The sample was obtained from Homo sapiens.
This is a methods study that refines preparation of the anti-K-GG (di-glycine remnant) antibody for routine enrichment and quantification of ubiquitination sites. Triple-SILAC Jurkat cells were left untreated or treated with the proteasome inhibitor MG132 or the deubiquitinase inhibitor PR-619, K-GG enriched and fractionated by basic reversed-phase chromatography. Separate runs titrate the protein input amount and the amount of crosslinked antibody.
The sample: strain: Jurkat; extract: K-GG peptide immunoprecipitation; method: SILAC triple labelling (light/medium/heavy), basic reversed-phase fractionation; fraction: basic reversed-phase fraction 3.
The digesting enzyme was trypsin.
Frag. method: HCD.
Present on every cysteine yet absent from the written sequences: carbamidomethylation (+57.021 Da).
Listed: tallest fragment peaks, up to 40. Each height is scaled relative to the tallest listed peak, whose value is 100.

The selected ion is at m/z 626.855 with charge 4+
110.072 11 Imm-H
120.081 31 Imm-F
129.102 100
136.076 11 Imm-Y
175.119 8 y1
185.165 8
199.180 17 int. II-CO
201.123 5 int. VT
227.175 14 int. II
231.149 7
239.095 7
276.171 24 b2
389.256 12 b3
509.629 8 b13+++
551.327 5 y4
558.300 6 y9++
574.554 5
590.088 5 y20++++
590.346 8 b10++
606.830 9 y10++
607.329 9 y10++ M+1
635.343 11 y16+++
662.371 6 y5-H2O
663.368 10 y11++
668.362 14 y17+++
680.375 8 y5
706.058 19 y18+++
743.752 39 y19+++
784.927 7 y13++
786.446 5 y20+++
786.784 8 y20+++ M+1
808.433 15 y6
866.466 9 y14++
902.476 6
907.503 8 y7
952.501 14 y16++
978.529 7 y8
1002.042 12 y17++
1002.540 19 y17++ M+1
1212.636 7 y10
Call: FKIIVTAYKDLPHAVQETFKR
Probability: 0.99
Mods: none
Species: Homo sapiens